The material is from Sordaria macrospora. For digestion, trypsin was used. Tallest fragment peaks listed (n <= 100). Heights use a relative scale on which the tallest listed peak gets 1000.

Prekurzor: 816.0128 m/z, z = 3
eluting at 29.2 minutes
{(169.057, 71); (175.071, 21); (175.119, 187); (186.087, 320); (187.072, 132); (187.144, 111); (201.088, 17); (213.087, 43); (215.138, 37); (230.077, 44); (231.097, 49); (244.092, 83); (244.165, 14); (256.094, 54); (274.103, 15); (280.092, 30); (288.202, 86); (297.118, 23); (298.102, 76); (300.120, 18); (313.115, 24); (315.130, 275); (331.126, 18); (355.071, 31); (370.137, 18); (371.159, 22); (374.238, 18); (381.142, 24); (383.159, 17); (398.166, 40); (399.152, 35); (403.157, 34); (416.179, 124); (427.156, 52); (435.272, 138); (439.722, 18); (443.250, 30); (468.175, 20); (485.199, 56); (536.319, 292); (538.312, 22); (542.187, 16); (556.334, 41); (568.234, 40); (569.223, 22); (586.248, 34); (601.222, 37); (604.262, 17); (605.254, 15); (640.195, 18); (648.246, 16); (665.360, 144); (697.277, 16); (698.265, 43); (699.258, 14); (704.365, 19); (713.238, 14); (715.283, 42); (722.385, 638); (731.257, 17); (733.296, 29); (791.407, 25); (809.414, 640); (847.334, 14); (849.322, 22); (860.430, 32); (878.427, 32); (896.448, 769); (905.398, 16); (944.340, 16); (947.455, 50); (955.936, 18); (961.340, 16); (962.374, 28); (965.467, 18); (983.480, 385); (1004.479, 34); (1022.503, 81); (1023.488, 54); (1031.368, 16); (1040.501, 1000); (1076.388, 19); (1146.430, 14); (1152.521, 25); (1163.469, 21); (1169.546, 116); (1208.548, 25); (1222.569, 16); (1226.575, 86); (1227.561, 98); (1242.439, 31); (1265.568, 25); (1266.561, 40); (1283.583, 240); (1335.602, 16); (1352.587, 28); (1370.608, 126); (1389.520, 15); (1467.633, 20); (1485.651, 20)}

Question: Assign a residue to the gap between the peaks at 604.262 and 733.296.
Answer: It works out to 129.034, which fits glutamate (E) (residue mass 129.043).

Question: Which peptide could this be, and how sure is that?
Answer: NAETSTENDNSGGEGSSSGETFIR, probability 0.99

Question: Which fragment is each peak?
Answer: 175.119 -> y1, 288.202 -> y2, 435.272 -> y3, 536.319 -> y4, 665.360 -> y5, 722.385 -> y6, 809.414 -> y7, 896.448 -> y8, 983.480 -> y9, 1040.501 -> y10, 1169.546 -> y11, 1226.575 -> y12, 1283.583 -> y13, 1370.608 -> y14, 186.087 -> b2, 315.130 -> b3, 416.179 -> b4, 604.262 -> b6, 733.296 -> b7, 847.334 -> b8, 962.374 -> b9, 704.365 -> y6-H2O, 791.407 -> y7-H2O, 878.427 -> y8-H2O, 439.722 -> y8-H2O++, 965.467 -> y9-H2O, 1022.503 -> y10-H2O, 1023.488 -> y10-NH3, 1152.521 -> y11-NH3, 1208.548 -> y12-H2O, 1265.568 -> y13-H2O, 1266.561 -> y13-NH3, 1467.633 -> y15-NH3, 297.118 -> b3-H2O, 298.102 -> b3-NH3, 398.166 -> b4-H2O, 399.152 -> b4-NH3, 485.199 -> b5-H2O, 586.248 -> b6-H2O, 715.283 -> b7-H2O, 1146.430 -> b11-NH3, 1389.520 -> b14-NH3, 175.071 -> internal SS, 187.072 -> internal GE, 201.088 -> internal AE, 213.087 -> internal ET-H2O, 230.077 -> internal ND, 231.097 -> internal ET, 244.092 -> internal EN, 256.094 -> internal EGS-H2O, 274.103 -> internal EGS, 331.126 -> internal SGGE